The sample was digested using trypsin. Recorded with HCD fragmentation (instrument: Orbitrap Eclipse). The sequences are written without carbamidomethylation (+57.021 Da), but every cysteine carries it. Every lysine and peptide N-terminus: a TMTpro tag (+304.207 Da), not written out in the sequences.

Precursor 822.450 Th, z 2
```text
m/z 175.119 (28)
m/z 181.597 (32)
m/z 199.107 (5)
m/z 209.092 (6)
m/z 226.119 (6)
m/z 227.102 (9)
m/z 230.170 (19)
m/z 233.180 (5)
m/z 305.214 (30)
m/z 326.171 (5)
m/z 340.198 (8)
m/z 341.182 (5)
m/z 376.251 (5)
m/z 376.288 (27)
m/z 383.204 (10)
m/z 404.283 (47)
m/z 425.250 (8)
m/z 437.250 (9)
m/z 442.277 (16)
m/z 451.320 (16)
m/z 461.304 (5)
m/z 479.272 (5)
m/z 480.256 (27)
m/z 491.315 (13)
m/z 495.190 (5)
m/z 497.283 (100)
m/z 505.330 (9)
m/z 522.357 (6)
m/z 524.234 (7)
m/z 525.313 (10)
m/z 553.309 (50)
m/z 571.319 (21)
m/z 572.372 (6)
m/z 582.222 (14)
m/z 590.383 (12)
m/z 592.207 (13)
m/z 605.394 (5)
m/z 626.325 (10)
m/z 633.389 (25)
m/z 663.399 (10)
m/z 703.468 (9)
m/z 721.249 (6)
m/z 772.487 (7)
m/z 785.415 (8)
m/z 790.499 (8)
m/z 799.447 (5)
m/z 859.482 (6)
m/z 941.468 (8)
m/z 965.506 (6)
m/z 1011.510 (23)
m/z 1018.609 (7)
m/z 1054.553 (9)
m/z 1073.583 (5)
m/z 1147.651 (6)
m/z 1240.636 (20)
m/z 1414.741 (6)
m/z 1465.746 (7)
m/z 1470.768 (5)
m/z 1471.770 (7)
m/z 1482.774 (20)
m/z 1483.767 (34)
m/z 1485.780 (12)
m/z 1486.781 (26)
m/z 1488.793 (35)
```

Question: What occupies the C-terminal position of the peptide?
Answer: R, arginine.

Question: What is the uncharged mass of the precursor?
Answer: 1642.885 Da, i.e. (m/z − 1.00728) × 2.

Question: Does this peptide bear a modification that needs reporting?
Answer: Yes, list formylation on T8.

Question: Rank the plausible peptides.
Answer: VTQPEVDT[Formyl]PLGR
Certainty: 0.90
Other contenders: none in contention

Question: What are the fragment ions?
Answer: 175.119 -> y1 | 305.214 -> intact tag | 326.171 -> int(PEV) | 376.288 -> a1 | 404.283 -> b1 | 425.250 -> y4-NH3 | 442.277 -> y4 | 505.330 -> b2 | 553.309 -> y5-H2O | 571.319 -> y5 | 605.394 -> a3 | 633.389 -> b3 | 785.415 -> y7 | 859.482 -> b5 | 1011.510 -> y9 | 1073.583 -> b7

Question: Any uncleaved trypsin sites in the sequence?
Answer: None present.